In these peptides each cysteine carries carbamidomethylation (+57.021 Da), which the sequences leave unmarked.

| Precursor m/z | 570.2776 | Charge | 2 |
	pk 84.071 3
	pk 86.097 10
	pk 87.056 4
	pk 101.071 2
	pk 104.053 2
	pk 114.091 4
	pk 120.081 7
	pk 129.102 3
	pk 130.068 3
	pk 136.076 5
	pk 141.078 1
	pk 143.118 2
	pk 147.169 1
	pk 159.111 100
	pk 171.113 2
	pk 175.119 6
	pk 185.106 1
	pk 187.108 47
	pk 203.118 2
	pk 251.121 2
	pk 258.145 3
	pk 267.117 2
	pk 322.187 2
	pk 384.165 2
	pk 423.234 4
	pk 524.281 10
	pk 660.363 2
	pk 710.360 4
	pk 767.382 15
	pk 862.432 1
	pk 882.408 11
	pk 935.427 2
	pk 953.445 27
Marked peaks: 175.119 -> y1+ +R, 322.187 -> y2+ +F, 423.234 -> y3+ +T, 524.281 -> y4+ +T, 710.360 -> y5+ +W, 767.382 -> y6+ +G, 882.408 -> y7+ +D, 953.445 -> y8+ +A, 187.108 -> b2+ +SV, 258.145 -> b3+ +A, 935.427 -> y8-H2O+, 159.111 -> a2+, 143.118 -> internal VA-CO, 171.113 -> internal VA, 120.081 -> Imm-F
Proposed peptide: SVADGWTTFR, 0.99
Mods: none; Theoretical neutral mass: 1138.5407 Da; Cleavages seen: 8 of 9; Protein match: Pectinesterase (MUK42_00146, A0A9E7JVQ7); Residues: 259-268; Precursor neutral mass: 1138.541 Da

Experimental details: Sample species: Musa AAB Group. Recorded for this sample: material: fruit pulp; extract: phenol extraction, ammonium acetate precipitation, tryptic digest. The sample was digested using trypsin. Mass spectrometer used: Q Exactive.